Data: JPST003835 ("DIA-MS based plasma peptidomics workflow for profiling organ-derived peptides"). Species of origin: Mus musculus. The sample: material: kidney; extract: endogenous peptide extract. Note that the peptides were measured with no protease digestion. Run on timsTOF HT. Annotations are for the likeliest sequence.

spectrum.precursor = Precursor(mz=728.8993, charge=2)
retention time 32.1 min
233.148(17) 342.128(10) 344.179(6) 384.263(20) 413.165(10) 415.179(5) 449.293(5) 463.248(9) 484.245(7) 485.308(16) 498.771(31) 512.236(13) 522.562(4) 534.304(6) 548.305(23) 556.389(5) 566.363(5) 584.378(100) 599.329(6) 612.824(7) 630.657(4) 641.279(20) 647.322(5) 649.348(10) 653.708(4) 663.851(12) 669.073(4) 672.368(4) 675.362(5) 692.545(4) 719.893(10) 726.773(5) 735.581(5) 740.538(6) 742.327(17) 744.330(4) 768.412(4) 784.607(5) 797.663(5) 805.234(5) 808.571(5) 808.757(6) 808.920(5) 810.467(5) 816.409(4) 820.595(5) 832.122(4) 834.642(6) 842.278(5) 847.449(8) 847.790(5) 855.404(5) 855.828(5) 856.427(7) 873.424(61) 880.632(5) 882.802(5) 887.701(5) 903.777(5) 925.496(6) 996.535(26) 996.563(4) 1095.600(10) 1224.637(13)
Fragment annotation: y2 (233.148); y6 (647.322); y8 (873.424); b5 (485.308); b6 (584.378); b8 (810.467); b9 (925.496); b9^2 (463.248); b10 (996.535); b10^2 (498.771); b11 (1095.600); b11^2 (548.305); b12 (1224.637); b12^2 (612.824); y3-18 (344.179); y8-18 (855.404); b6-18 (566.363); p-18^2 (719.893); internal-PED (342.128); internal-PEDA (413.165); internal-EDAV (415.179); internal-PEDAV (512.236); internal-PEDAVE (641.279)
Sequences that fit:
#1 SLKGVVPEDAVETL (99%)
Mods: none
Calculated monoisotopic mass: 1455.7821 Da
Precursor error: +1.4 ppm
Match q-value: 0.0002
Organism: Mus musculus
Stretches of unproven order: S1-V5, P7-E8, T13-L14